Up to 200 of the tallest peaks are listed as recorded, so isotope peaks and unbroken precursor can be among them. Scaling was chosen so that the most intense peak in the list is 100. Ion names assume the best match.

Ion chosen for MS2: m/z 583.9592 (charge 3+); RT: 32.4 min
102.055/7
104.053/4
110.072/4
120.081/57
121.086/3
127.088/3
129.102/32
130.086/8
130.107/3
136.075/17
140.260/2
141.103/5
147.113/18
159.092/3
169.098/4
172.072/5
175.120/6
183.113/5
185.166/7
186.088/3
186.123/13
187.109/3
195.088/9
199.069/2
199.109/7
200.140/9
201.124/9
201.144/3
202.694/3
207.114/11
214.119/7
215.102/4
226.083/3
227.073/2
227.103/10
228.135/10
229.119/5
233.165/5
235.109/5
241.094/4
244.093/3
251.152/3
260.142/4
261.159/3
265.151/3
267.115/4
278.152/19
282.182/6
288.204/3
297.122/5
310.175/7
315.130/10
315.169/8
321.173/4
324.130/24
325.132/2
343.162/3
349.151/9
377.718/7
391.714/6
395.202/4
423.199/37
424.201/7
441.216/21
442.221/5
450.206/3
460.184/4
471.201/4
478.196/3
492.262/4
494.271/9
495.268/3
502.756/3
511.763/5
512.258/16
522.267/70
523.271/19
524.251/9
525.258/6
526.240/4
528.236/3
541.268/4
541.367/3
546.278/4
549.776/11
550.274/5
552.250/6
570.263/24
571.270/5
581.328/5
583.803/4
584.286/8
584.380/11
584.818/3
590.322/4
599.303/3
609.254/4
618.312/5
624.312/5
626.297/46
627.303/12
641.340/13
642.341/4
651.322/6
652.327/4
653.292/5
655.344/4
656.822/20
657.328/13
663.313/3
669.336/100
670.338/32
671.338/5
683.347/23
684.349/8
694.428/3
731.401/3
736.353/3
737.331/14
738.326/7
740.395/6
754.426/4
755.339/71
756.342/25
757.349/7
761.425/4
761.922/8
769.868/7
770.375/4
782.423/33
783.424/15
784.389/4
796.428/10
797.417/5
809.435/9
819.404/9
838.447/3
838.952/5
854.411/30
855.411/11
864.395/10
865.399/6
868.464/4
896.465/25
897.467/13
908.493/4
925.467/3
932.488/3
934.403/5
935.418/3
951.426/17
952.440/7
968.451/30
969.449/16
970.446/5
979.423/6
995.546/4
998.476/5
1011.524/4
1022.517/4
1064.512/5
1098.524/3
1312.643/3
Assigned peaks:
mz,ion
147.113,y1+
278.152,y2+
441.216,y3+
512.258,y4+
626.297,y5+
755.339,y6+
854.411,y7+
968.451,y8+
541.268,y9++
195.088,b2+
324.130,b3+
423.199,b4+
522.267,b5+
669.336,b6+
782.423,b7+
391.714,b7++
896.465,b8+
129.102,y1-H2O+
130.086,y1-NH3+
260.142,y2-H2O+
737.331,y6-H2O+
951.426,y8-NH3+
1064.512,y9-NH3+
651.322,b6-H2O+
395.202,a4+
494.271,a5+
641.340,a6+
754.426,a7+
868.464,a8+
186.088,int NA
186.123,int NV-CO
200.140,int LN-CO
201.124,int EV-CO
207.114,int AY-CO
214.119,int NV
226.083,int EN-H2O
228.135,int LN
229.119,int EV
233.165,int FL-CO
235.109,int AY
244.093,int EN
261.159,int FL
297.122,int ENA-H2O
315.130,int ENA
343.162,int NVE
349.151,int NAY
478.196,int ENAY
102.055,E immonium
104.053,M immonium
110.072,H immonium
120.081,F immonium
136.075,Y immonium
121.086,F immonium iso1
130.107,y1-H2O+ iso1
201.144,int LN-CO iso1
325.132,b3+ iso1
424.201,b4+ iso1
442.221,y3+ iso1
523.271,b5+ iso1
627.303,y5+ iso1
642.341,a6+ iso1
652.327,b6-H2O+ iso1
670.338,b6+ iso1
671.338,b6+ iso2
756.342,y6+ iso1
757.349,y6+ iso2
783.424,b7+ iso1
855.411,y7+ iso1
897.467,b8+ iso1
969.449,y8+ iso1
970.446,y8+ iso2
Peptide call: GHEVVFLNVENAYMK (secure)
Formula: C79H120N20O23S
Calculated mass: 1748.8556 Da
Mass error: +0.1 ppm
Protein: Probable alpha-L-glutamate ligase (Celly_1153, F0RFN3)
Taxon: Cellulophaga lytica
Precursor neutral mass: 1748.856 Da
Residues whose order the peaks leave open: G1-H2

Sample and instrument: Organisms in this study: Cellulophaga lytica and Pseudosulfitobacter pseudonitzschiae. Conditions of this sample: material: cells from agar colonies; medium: RMAR agar (1.2% agar). For digestion, trypsin was used. Instrument: Orbitrap Exploris 480 (fragmentation by HCD).